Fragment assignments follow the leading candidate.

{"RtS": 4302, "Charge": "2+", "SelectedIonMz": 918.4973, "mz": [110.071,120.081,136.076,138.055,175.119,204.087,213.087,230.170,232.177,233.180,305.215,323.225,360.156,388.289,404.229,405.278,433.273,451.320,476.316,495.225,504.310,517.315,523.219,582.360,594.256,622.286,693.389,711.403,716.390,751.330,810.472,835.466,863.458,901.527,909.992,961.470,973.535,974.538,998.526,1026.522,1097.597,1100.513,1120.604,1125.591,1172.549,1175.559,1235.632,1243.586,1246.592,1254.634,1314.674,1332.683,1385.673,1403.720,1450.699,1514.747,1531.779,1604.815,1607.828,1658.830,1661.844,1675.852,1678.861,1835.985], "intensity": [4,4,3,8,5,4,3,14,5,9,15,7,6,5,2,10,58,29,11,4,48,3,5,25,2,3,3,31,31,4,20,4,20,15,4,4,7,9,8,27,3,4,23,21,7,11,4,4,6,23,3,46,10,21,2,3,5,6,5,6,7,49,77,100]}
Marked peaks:
  1835.985 precursor
  433.273 b(1)
  504.310 b(2)
  1332.683 y(8)
  711.403 y(3)
  716.390 b(4)
  451.320 y(1)
  1026.522 b(6)
  582.360 y(2)
  1254.634 b(8)
  1120.604 y(6)
  1403.720 y(9)
  1125.591 b(7)
  810.472 y(4)
  863.458 b(5)
  305.215 cleaved tag
  476.316 a(2)
  405.278 a(1)
  1385.673 b(9)
  998.526 a(6)
  973.535 y(5)
  360.156 int PDF
  523.219 int PDFY
  835.466 a(5)
  1235.632 y(7)
  120.081 immonium F
  751.330 int PDFYVE
  136.076 immonium Y
  693.389 y(3)-18
  622.286 int PDFYV
  213.087 int PD
  1314.674 y(8)-18
  1097.597 a(7)
Proposed peptides: {"(tmtpro)-QAPDFYVEMK(tmtpro)": "high"}
Elemental formula: C72[13C]14H132N14[15N]4O23S
Error: +0.9 ppm
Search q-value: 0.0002
Protein match: Ankyrin repeat domain 13 family, member D (Predicted) (Ankrd13d, A6HYX0)
Location: 117-126
Species: Rattus norvegicus
Observed mass: 1834.980 Da

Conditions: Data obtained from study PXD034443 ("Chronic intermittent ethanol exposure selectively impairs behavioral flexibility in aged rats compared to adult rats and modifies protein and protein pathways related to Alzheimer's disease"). The sample material stems from Rattus norvegicus. Recorded for this sample: material: hippocampus; time: aged (70 weeks old at start); tmt mix: ethanol gavage and water gavage rats; fraction: 1. Protease: trypsin. Instrument of acquisition: Q Exactive HF.